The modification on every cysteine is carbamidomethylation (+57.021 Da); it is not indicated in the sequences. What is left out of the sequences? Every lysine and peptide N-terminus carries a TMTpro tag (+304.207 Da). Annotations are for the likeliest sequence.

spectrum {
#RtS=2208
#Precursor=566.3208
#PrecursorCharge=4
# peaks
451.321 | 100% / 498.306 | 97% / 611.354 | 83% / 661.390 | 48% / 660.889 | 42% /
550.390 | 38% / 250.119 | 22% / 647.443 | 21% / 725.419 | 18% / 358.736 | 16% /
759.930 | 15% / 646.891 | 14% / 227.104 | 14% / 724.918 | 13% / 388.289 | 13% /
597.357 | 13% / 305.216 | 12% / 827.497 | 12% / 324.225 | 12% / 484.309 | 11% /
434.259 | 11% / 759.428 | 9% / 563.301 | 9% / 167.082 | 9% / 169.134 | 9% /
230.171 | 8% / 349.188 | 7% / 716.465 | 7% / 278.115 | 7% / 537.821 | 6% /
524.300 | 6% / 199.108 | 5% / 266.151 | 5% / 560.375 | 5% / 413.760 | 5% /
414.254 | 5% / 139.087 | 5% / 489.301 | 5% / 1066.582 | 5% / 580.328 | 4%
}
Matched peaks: 199.108 internal PE-CO | 227.104 internal PE | 305.216 cleaved tag | 324.225 y3 2+ | 358.736 y4-H3PO4 2+ | 434.259 b1 | 451.321 y1 | 489.301 b3-H2O 2+ | 498.306 b3 2+ | 550.390 y2 | 563.301 b2 | 611.354 b5 2+ | 647.443 y3 | 660.889 b6 2+ | 661.390 b6 2+ iso1 | 716.465 y4-H3PO4 | 724.918 b7 2+ | 725.419 b7 2+ iso1 | 759.428 b8-H3PO4 2+ | 759.930 b8-H3PO4 2+ iso1
Assignment: EEKPEVQS(ph)PVK - 99%
Modified residues: phosphorylation on S8 | Molecular formula: C79[13C]21H168N17[15N]6O32P | Mass error: +2.2 ppm | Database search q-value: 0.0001 | From protein: (E3-independent) E2 ubiquitin-conjugating enzyme UBE2O (Ube2o, Q6ZPJ3) | Location: 886-896 | Observed mass: 2261.254 Da | Order not fixed by the main ion series: P4-E5

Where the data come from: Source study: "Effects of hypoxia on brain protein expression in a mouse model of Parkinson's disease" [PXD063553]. Derived from Mus musculus. Sample conditions: strain: C57BL/6J; material: substantia nigra; extract: phosphopeptide enrichment (Fe-NTA); method: TMTpro multiplex, Orbitrap LC-MS/MS; mixed conditions: alpha-synuclein monomer or preformed fibril injection, normoxia (21% oxygen) or hypoxia (11% oxygen). The proteins underwent trypsin digestion. Fragmentation used: HCD.